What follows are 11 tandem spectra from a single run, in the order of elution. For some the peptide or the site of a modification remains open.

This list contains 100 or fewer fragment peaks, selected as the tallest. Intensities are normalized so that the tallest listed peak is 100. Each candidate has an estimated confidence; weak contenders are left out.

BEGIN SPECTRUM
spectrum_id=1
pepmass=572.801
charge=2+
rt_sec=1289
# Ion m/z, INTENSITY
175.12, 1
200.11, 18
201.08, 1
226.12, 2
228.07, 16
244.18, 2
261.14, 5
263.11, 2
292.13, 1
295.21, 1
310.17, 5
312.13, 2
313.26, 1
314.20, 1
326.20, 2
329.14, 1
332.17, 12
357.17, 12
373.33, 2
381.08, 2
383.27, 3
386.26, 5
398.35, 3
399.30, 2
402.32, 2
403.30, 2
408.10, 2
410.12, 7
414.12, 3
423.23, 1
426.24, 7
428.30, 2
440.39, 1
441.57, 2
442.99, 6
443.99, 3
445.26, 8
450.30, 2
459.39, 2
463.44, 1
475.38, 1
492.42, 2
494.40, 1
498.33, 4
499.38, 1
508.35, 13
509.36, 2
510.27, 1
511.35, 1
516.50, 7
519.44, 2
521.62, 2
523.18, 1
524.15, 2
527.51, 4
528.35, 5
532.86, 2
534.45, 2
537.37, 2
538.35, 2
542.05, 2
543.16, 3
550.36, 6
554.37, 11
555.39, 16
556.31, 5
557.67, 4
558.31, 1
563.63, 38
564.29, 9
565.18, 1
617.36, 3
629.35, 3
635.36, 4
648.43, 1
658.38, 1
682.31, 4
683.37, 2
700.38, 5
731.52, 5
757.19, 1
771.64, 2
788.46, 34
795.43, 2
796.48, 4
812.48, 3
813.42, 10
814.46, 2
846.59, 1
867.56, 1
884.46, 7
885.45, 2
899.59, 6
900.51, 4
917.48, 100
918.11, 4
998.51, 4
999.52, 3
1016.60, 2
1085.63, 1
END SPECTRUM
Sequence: [+57.0215]-AVEGNTALANK [moderate]
Assignments: y9 at 917.48, parent-H2O^2 at 563.63, y8 at 788.46, a2 at 200.11, b2 at 228.07, y3 at 332.17, b3 at 357.17, b8 at 813.42, y4 at 445.26, b9 at 884.46, a4 at 386.26, y2 at 261.14, b7 at 700.38, b5 at 528.35, y7 at 731.52, b8-NH3 at 796.48, b7-H2O at 682.31, y5-H2O at 498.33, y6 at 617.36, b6 at 629.35, b4 at 414.12, y10 at 1016.60, b9 13C at 885.45, b8 13C at 814.46, y5-H2O 13C at 499.38

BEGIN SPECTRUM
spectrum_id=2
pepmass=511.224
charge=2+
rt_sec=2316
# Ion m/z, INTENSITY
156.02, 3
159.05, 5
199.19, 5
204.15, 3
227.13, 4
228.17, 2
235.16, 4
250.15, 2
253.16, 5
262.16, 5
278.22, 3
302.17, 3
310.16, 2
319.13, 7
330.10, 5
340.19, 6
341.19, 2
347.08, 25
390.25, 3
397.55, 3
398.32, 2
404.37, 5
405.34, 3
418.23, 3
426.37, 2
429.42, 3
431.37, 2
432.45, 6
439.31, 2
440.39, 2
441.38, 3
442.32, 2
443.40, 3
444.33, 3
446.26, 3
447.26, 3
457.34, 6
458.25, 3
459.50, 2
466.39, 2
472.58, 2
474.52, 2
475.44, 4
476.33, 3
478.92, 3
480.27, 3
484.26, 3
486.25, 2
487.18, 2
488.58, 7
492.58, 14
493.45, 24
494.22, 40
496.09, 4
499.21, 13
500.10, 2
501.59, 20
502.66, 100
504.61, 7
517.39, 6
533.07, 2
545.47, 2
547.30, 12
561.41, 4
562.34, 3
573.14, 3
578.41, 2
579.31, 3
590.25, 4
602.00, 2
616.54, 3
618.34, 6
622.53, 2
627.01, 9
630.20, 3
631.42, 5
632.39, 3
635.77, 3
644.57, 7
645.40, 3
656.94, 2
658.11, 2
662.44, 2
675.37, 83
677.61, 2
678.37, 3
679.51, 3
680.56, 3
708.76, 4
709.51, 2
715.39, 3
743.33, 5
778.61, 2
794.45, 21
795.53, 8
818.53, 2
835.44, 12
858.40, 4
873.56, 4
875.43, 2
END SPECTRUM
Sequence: WC[+57.0215]GAN[+0.9840]GIDK [very high]
Elemental formula: C43H64N12O15S
Explained intensity: 40%
Backbone bonds with an ion: 7 of 8
Protein: Thiol peroxidase (tpx, P80864)
Assignments: parent-H2O^2 at 502.66, y7 at 675.37, b2 at 347.08, y5 at 547.30, y8 at 835.44, a2 at 319.13, y6 at 618.34, y2 at 262.16, b7-NH3 at 743.33, b5 at 590.25, b6-NH3 at 630.20, b8 at 875.43

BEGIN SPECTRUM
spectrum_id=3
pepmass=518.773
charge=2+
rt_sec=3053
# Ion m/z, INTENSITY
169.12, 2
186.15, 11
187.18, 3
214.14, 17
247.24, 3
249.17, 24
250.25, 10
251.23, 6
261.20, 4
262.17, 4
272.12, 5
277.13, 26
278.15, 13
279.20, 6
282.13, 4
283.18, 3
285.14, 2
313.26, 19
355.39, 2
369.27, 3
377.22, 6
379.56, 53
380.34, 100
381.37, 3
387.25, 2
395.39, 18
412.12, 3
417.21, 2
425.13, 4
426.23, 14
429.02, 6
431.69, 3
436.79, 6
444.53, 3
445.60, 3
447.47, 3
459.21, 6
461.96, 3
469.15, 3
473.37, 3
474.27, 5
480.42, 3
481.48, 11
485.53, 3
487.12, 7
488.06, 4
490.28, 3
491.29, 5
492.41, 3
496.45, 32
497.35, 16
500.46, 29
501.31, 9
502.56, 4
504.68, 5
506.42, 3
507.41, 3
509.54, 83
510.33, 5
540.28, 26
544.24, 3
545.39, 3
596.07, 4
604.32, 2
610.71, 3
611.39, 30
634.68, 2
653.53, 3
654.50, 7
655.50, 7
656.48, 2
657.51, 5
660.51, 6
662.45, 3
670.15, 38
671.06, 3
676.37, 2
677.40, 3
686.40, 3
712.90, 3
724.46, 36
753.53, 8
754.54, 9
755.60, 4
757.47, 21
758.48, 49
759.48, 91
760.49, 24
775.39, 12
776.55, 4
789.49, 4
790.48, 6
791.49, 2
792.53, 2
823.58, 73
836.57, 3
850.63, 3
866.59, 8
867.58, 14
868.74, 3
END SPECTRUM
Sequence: [+57.0215]-GVVIAYDSR [low]
Assignments: parent-H2O^2 at 509.54, y7 at 823.58, y6 at 724.46, y5 at 611.39, y4 at 540.28, b7-H2O at 757.47, b3 at 313.26, b2 at 214.14, b5 at 497.35, b4 at 426.23, b7 at 775.39, a2 at 186.15, y3 at 377.22, b7 13C at 776.55

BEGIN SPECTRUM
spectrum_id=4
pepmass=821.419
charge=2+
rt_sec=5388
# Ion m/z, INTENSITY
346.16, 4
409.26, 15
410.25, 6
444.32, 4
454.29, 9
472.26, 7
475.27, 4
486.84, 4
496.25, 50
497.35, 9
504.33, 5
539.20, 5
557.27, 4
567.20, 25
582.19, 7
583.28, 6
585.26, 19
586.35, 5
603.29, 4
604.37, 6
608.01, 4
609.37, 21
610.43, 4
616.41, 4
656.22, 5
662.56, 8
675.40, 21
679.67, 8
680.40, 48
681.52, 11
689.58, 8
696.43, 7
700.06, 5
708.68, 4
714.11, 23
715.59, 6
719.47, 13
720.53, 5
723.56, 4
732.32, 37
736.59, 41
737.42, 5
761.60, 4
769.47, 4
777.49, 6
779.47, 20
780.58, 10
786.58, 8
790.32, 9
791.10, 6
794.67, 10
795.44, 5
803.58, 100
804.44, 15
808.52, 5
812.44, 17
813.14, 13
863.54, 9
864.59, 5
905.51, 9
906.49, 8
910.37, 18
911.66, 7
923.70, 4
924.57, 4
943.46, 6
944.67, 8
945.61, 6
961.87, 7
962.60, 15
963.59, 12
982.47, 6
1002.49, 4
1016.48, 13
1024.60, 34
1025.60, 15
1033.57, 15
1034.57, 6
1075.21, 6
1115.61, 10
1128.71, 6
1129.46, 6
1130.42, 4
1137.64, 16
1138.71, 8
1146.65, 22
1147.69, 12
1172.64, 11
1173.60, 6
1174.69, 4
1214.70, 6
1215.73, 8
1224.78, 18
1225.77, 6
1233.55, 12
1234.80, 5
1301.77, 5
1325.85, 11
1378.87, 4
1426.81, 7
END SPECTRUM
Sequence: [+57.0215]-GTTTSLNMVALSYAR [moderate]
Assignments: y4 at 496.25, y6 at 680.40, b7 at 732.32, y9 at 1024.60, y13^2 at 714.11, b11 at 1146.65, y5 at 609.37, y7 at 779.47, y11 at 1224.78, y8 at 910.37, parent-H2O^2 at 812.44, y10 at 1137.64, b9 at 962.60, y9 13C at 1025.60, y3 at 409.26, b10 at 1033.57, b10-NH3 at 1016.48, b11 13C at 1147.69, b12 at 1233.55, y6 13C at 681.52, y12 at 1325.85, y7 13C at 780.58, y4 13C at 497.35, b8 at 863.54, y10 13C at 1138.71, b12-H2O at 1215.73, y13 at 1426.81, b10 13C at 1034.57, y11 13C at 1225.77, y3 13C at 410.25, b8 13C at 864.59, y5 13C at 610.43

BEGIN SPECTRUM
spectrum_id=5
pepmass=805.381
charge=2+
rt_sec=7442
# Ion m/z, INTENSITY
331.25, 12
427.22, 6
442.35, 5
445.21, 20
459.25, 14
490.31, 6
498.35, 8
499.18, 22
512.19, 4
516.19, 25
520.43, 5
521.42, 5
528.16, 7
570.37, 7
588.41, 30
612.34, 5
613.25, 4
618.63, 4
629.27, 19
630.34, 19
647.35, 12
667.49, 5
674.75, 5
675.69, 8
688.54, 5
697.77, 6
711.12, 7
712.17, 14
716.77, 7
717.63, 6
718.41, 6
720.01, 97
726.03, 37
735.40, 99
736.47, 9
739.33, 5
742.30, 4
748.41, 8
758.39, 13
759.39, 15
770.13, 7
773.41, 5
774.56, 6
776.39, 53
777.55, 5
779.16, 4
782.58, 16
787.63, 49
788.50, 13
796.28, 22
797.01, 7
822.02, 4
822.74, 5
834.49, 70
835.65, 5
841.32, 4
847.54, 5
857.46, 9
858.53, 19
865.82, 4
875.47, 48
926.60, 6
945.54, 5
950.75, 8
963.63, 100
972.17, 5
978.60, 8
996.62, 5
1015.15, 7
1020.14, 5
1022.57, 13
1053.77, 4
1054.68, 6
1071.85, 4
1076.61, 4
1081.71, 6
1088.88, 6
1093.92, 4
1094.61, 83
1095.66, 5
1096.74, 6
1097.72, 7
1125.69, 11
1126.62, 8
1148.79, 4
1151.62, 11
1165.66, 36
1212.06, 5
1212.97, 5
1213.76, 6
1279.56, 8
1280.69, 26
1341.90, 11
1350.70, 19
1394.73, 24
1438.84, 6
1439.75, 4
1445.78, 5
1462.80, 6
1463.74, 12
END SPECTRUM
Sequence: [+57.0215]-TGNDAMEVFEQALK [moderate]
Assignments: y8 at 963.63, y6 at 735.40, y9 at 1094.61, y7 at 834.49, b7 at 776.39, b8 at 875.47, y10 at 1165.66, y5 at 588.41, y11 at 1280.69, b5 at 516.19, y12 at 1394.73, parent-H2O^2 at 796.28, b5-NH3 at 499.18, b4 at 445.21, b12 at 1350.70, b6-NH3 at 630.34, b6-H2O at 629.27, b7-NH3 at 759.39, y4 at 459.25, b7-H2O at 758.39, b9 at 1022.57, b6 at 647.35, y3 at 331.25, b13 at 1463.74, b10 at 1151.62, y6 13C at 736.47, b8-H2O at 857.46, b5-H2O at 498.35, b11 at 1279.56, a7 at 748.41, y5-H2O at 570.37, y6-NH3 at 718.41, b4-H2O at 427.22, y8-H2O at 945.54, y7 13C at 835.65, b7 13C at 777.55, b13-H2O at 1445.78, y9 13C at 1095.66, y4-NH3 at 442.35, y9-H2O at 1076.61

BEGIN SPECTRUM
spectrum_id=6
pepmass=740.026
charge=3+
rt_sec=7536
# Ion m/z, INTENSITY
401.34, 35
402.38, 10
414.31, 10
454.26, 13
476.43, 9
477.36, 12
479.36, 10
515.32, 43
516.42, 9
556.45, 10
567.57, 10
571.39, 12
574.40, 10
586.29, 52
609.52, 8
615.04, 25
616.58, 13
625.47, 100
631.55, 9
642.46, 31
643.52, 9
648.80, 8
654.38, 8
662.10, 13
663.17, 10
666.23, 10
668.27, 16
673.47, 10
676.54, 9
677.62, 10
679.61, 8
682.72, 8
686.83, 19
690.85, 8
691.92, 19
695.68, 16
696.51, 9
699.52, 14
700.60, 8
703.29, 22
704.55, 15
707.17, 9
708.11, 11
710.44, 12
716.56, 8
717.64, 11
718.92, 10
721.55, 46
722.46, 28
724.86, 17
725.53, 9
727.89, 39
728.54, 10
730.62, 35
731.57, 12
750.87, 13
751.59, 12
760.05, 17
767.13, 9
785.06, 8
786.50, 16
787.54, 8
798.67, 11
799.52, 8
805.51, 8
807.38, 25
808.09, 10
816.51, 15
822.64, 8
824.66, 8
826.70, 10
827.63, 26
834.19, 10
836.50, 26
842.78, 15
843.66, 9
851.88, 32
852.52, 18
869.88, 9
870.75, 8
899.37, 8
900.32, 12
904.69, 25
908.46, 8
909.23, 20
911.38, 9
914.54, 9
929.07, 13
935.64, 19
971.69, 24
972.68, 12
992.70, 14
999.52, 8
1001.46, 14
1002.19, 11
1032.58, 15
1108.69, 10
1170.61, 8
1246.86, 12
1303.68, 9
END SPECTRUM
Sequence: QAEAEEFVQTLGQ[+0.9840]SLANPER [very low] / QAEAEEFVQ[+0.9840]TLGQSLANPER [very low]
These differ only in where the modification sits.
Assignments for the first candidate: y5 at 586.29, y4 at 515.32, y3 at 401.34, b16^2 at 852.52, y7 at 786.50, b9 at 1032.58, y6 at 699.52, b10^2 at 567.57, y3 13C at 402.38, b12 at 1303.68, y4 13C at 516.42, b7 at 805.51, y7 13C at 787.54, y6 13C at 700.60, y12-H2O^2 at 648.80

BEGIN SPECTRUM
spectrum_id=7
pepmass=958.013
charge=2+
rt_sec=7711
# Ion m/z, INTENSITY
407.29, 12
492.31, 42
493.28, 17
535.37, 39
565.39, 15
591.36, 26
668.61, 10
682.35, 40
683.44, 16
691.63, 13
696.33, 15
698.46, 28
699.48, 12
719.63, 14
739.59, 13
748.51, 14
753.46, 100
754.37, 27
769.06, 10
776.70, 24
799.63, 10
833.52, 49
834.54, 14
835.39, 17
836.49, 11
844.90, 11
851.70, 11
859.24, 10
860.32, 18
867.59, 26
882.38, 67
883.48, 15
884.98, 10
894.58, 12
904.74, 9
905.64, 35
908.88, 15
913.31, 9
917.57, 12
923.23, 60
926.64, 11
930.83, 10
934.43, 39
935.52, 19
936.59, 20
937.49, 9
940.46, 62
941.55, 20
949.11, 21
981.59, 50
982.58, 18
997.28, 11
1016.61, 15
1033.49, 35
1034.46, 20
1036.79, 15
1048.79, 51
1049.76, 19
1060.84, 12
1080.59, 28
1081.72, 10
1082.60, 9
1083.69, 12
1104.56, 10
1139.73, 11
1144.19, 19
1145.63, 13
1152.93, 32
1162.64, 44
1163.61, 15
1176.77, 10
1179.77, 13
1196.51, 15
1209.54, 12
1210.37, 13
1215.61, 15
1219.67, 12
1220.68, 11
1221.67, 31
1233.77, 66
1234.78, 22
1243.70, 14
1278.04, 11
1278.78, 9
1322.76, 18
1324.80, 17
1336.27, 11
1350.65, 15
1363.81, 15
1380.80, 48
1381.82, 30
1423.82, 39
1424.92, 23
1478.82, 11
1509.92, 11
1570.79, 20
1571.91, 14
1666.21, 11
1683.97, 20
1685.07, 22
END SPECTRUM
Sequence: [+26.0157]-LGPLQFGQSQGGQVFLGR [high]
Explained intensity: 37%
Backbone bonds with an ion: 12 of 17
Protein: ATP-dependent zinc metalloprotease FtsH (ftsH, P37476)
Assignments: y12 at 1233.77, y10 at 1048.79, y8 at 833.52, y13 at 1380.80, y4 at 492.31, b6 at 682.35, b14 at 1423.82, b5 at 535.37, y13 13C at 1381.82, b8 at 867.59, y5 at 591.36, y7 at 776.70, b14 13C at 1424.92, y12 13C at 1234.78, b16 13C at 1685.07, parent-H2O^2 at 949.11, b9-H2O at 936.59, b16 at 1683.97, b15 at 1570.79, y10 13C at 1049.76, b13 at 1324.80, y4 13C at 493.28, b6 13C at 683.44, b12 at 1196.51, y6 at 719.63, y8 13C at 834.54, b15 13C at 1571.91, b7 at 739.59, b4 at 407.29, b11 at 1139.73, y11 at 1176.77

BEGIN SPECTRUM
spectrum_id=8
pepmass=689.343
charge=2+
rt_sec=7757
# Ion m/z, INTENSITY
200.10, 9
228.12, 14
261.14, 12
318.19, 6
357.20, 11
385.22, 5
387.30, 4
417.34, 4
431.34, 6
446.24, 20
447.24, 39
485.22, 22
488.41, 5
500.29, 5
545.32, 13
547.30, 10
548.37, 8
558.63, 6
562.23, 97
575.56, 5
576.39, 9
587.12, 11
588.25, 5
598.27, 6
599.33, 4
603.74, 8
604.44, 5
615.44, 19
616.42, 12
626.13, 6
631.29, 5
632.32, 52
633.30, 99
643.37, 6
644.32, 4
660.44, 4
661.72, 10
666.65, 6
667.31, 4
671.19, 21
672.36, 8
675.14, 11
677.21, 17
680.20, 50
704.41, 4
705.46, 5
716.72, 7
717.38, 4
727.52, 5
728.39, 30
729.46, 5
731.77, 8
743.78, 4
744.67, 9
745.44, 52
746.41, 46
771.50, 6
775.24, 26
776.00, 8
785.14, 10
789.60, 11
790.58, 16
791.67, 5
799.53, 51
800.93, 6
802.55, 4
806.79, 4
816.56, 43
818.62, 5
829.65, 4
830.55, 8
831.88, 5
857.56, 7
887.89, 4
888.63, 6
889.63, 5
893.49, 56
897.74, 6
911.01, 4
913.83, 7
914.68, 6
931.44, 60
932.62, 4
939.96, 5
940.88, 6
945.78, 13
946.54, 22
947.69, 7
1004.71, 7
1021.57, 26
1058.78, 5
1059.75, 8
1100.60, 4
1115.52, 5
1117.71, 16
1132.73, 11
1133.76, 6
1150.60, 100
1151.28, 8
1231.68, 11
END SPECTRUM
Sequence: [+57.0215]-GIEQFLADWNK [moderate]
Assignments: y9 at 1150.60, y5 at 633.30, y4 at 562.23, b8 at 931.44, y7 at 893.49, b6 at 745.44, b5 at 632.32, parent-H2O^2 at 680.20, y6 at 746.41, b7 at 816.56, y3 at 447.24, b6-NH3 or y6-H2O at 728.39, y8 at 1021.57, b4 at 485.22, b2 at 228.12, y4-NH3 at 545.32, y2 at 261.14, b3 at 357.20, b10 at 1231.68, a2 at 200.10, b9-NH3 at 1100.60, a6 at 717.38, b8 13C at 932.62

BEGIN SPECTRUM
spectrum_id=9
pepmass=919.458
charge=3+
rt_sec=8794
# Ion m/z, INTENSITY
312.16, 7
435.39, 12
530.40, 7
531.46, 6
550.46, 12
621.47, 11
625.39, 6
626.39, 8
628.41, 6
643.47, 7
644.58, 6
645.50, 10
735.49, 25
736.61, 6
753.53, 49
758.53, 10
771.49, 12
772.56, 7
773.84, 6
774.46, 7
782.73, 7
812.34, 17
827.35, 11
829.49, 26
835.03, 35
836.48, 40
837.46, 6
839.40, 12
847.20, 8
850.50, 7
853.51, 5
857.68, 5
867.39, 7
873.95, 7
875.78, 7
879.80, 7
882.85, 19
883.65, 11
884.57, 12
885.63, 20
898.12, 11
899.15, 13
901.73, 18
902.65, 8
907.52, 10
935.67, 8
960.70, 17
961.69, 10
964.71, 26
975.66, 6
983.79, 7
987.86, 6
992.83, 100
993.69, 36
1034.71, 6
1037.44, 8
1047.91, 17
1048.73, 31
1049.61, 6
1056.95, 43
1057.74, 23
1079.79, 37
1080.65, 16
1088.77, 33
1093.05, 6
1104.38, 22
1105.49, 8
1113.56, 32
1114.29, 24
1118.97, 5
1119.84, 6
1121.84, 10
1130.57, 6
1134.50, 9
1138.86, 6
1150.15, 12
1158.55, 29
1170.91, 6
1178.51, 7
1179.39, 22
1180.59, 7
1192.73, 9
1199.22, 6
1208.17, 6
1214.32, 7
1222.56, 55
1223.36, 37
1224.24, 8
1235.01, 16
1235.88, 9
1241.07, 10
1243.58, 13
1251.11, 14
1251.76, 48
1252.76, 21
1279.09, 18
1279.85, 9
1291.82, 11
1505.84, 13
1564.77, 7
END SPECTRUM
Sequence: unassigned

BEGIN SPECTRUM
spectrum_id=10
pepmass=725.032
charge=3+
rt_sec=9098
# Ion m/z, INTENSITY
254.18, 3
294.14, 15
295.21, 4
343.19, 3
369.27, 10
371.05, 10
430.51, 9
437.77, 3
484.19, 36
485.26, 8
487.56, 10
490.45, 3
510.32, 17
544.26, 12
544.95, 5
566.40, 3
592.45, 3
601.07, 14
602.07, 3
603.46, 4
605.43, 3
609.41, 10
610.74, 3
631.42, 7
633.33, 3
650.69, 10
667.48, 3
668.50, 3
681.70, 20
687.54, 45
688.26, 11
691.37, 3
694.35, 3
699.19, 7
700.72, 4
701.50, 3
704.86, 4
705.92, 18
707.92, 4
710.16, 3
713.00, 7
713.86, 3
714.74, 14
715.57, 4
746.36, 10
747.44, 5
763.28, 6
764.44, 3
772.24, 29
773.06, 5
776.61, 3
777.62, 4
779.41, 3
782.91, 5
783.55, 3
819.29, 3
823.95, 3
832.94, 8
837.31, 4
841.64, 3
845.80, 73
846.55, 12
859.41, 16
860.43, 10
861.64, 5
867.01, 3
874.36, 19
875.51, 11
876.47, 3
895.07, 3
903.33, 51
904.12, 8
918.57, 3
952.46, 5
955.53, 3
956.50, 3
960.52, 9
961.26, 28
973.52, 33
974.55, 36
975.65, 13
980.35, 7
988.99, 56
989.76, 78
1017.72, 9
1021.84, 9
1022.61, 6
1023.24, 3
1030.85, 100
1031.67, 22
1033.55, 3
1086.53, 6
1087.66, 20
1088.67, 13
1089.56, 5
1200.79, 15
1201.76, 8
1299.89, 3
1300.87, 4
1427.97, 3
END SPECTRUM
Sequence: [+26.0157]-LGGDDFDQVIIDHLVSEFK [high]
Explained intensity: 52%
Backbone bonds with an ion: 15 of 18
Protein: Chaperone protein DnaK (dnaK, P17820)
Assignments: y14^2 at 845.80, y17^2 at 988.99, y15^2 at 903.33, y8 at 974.55, b5 at 484.19, b9 at 973.52, y13^2 at 772.24, y9 at 1087.66, b8 at 874.36, y4 at 510.32, y7 at 859.41, y2 at 294.14, y10 at 1200.79, y12^2 at 714.74, y10^2 at 601.07, y8 13C at 975.65, y9 13C at 1088.67, b8 13C at 875.51, b9^2 at 487.56, y5 at 609.41, y11^2 at 650.69, y7 13C at 860.43, b4 at 369.27, b7 at 746.36, y18^2 at 1017.72, y16^2 at 960.52, y7^2 at 430.51, y10 13C at 1201.76, b5 13C at 485.26, b6 at 631.42, b10 at 1086.53, b14^2 at 782.91, b7 13C at 747.44, b3 at 254.18, y11 at 1299.89, y12 at 1427.97

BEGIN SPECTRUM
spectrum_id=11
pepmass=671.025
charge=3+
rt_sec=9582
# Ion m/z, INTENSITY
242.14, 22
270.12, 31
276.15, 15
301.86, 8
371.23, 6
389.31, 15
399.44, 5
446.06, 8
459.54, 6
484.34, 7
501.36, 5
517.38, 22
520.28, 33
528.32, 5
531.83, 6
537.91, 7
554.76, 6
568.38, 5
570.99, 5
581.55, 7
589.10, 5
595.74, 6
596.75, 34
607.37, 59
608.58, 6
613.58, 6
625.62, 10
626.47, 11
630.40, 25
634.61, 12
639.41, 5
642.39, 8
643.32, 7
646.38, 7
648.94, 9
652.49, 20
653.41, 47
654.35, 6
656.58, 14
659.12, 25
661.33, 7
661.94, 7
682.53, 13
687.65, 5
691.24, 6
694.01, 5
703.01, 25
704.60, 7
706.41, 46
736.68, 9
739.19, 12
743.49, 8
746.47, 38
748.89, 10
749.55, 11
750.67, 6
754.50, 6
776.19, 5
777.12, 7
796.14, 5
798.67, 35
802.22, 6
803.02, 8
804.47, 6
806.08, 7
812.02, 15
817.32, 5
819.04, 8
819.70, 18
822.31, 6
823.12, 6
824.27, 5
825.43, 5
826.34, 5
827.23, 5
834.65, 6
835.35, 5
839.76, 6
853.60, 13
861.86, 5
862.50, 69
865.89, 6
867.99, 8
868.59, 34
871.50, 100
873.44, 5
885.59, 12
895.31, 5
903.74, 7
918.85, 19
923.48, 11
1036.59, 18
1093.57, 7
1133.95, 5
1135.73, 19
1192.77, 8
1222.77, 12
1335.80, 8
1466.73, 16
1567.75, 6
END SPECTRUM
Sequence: none found

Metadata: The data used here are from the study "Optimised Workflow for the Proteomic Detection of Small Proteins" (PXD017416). The origin of the sample is Bacillus subtilis subsp. subtilis str. 168. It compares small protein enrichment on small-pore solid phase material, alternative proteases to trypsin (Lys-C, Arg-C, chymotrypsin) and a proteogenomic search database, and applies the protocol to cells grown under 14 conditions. Cells sonicated; optional small-protein enrichment on 8.5 nm pore styrene-divinylbenzene resin; TCEP/iodoacetamide; digestion with trypsin, Lys-C or Arg-C (RapiGest in main experiment); C18 tips; nanoLC C18 20 cm; top20 CID on Orbitrap Elite or top10 HCD on Q Exactive. The proteins were cleaved with trypsin. The data were collected using CID fragmentation. The fragment scans are low resolution (about ±0.5 m/z).